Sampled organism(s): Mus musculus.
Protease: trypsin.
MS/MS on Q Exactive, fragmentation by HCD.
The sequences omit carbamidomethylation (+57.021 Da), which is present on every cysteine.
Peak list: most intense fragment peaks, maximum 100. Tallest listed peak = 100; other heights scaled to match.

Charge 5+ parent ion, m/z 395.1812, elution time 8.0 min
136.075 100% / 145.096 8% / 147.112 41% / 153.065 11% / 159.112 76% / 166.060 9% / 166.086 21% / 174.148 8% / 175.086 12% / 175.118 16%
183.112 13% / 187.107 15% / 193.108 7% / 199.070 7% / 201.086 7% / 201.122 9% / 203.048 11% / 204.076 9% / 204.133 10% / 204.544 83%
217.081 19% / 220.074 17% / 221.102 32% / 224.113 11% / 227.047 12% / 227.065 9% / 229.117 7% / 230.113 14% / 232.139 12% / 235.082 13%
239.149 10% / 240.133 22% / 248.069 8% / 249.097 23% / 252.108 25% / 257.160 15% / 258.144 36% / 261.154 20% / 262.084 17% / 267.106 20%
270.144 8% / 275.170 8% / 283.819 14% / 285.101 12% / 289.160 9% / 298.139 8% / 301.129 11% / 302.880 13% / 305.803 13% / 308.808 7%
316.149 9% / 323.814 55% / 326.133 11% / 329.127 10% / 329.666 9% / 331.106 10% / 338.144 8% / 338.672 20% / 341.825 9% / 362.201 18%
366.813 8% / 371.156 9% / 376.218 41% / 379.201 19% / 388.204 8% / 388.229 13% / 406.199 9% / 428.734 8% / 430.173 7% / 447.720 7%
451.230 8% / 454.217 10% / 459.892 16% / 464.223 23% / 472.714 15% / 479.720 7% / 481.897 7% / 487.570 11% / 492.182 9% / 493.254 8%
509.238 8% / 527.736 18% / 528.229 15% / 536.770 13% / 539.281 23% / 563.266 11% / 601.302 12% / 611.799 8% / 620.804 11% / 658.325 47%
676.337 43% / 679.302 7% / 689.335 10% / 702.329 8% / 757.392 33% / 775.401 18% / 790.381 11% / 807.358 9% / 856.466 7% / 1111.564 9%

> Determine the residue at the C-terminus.
Lysine, i.e. K.

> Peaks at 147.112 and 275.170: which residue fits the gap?
Delta = 128.058; match: glutamine (Q) (residue mass 128.059).

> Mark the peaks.
| m/z | ion |
|---|---|
| 147.112 | y1 |
| 275.170 | y2 |
| 376.218 | y3 |
| 539.281 | y4 |
| 270.144 | y4++ |
| 676.337 | y5 |
| 338.672 | y5++ |
| 790.381 | y6 |
| 464.223 | y7++ |
| 1111.564 | y9 |
| 620.804 | y10++ |
| 689.335 | y11++ |
| 459.892 | y11+++ |
| 262.084 | b2 |
| 257.160 | y2-H2O |
| 258.144 | y2-NH3 |
| 658.325 | y5-H2O |
| 329.666 | y5-H2O++ |
| 611.799 | y10-H2O++ |
| 331.106 | b3-H2O |
| 430.173 | b4-H2O |
| 338.144 | int HEA |
| 451.230 | int HEAL |
| 136.075 | Y immonium |

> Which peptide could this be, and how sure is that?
{"TCSVM[Oxidation]HEALHNHYTQK": "98%"}

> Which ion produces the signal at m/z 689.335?
m/z 689.335 is assigned as y11++, that is, the last 11 residues (HEALHNHYTQK), charge 2+.